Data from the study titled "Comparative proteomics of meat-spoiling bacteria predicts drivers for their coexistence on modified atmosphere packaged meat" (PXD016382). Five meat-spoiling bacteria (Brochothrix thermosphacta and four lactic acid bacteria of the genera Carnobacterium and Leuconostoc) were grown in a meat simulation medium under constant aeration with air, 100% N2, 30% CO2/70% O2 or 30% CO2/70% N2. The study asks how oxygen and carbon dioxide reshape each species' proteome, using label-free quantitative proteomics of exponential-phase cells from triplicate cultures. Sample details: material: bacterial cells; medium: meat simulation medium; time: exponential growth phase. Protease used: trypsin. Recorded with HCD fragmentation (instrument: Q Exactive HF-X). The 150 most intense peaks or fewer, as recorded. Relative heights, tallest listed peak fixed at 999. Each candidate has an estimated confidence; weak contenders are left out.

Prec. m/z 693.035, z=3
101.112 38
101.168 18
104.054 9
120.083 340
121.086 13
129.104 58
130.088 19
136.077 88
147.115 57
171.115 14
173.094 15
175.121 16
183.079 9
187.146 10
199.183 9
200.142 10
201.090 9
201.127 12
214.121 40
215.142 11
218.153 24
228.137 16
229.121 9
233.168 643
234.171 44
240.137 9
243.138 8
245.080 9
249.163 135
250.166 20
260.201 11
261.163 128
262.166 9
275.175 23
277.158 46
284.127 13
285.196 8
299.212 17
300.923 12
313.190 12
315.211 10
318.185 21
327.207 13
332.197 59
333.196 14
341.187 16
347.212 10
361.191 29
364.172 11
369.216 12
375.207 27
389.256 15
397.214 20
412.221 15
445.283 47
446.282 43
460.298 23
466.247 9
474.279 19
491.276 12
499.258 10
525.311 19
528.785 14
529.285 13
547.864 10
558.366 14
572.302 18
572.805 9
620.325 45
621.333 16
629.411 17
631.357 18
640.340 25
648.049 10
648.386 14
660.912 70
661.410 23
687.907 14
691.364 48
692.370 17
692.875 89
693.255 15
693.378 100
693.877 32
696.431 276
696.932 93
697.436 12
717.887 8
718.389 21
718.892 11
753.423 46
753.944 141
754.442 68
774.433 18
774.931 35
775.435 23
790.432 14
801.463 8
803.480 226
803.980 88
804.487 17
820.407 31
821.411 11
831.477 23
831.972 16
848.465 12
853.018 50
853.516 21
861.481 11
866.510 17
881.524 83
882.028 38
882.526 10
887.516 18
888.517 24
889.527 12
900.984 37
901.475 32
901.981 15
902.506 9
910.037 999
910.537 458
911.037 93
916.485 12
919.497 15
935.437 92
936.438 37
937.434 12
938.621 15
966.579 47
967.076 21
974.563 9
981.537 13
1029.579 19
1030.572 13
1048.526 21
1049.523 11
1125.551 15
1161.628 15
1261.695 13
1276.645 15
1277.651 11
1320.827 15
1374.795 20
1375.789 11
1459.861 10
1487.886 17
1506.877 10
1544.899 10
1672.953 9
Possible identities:
1. YLPDKAIDLIDEAC(cam)ATIR - very likely
PTMs: carbamidomethylation on C14 | Theoretical neutral mass: 2076.0561 Da | Matched intensity: 12% | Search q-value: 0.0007 | Taxon: Carnobacterium maltaromaticum | Neutral mass: 2076.083 Da | Residues whose order the peaks leave open: Y1-L2, P3-I7, T16-I17
Fragment ions:
mz,ion
136.077,imm. Y
175.121,y1
249.163,a2
250.166,a2+i
277.158,b2
389.256,y3
460.298,y4
572.302,y10-18^2
572.805,y10-18^2+i
620.325,y5
621.333,y5+i
691.364,y6
692.370,y6+i
801.463,b7
820.407,y7
821.411,y7+i
900.984,y16^2
916.485,b8
935.437,y8
936.438,y8+i
937.434,y8+2i
1029.579,b9
1048.526,y9
1049.523,y9+i
1276.645,y11
1277.651,y11+i
Another precursor seems to contribute: FIGGVVDAPERPLVAILGGAK [z=3] - y1 147.115, y2 218.153, b2 261.163, y3 275.175, b3 318.185, y4 332.197, b4 375.207, y5 445.283, b5 474.279, y6 558.366, y7 629.411, y10 938.621, y15 1506.877